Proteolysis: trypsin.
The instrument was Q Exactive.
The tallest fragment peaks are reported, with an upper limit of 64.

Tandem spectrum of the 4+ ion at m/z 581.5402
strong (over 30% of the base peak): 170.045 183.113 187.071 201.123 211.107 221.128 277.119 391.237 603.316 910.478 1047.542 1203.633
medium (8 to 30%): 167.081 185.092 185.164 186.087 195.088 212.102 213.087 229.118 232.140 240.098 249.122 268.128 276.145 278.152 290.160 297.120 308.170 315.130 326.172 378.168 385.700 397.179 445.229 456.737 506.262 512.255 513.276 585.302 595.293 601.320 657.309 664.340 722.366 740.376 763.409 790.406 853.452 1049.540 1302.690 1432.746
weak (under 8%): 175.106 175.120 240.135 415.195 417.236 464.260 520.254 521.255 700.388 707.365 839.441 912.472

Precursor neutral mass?
The calculation (m/z − 1.00728) × 4 returns 2322.132 Da.

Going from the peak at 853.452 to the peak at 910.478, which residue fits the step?
The gap amounts to 57.026; the matching residue is glycine (G) at residue mass 57.021.

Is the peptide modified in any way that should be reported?
No, there is none to report.

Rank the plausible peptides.
EVGEQTTFEVGVHGLHPDLMK
Chance of being right: 0.99

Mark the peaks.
[(603.32, "y5"), (1047.54, "y9"), (187.07, "internal-GE"), (201.12, "a2"), (1203.63, "y11"), (910.48, "y8"), (221.13, "internal-TF-CO"), (277.12, "internal-FE"), (211.11, "b2-H2O"), (391.24, "y3"), (213.09, "internal-PD"), (326.17, "internal-PDL"), (1302.69, "y12"), (249.12, "internal-TF"), (278.15, "y2"), (185.09, "internal-PD-CO"), (315.13, "internal-GEQ"), (740.38, "y6"), (229.12, "b2"), (297.12, "internal-GEQ-H2O"), (506.26, "y4"), (445.23, "internal-HGLH"), (585.30, "y5-H2O"), (268.13, "b3-H2O"), (308.17, "internal-HGL"), (853.45, "y7"), (378.17, "internal-TFE"), (722.37, "y6-H2O"), (195.09, "internal-HG"), (707.37, "y13-H2O++")]

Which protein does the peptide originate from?
Ribonuclease Y (rny, A0A0B6ALF6), residues 300 to 320.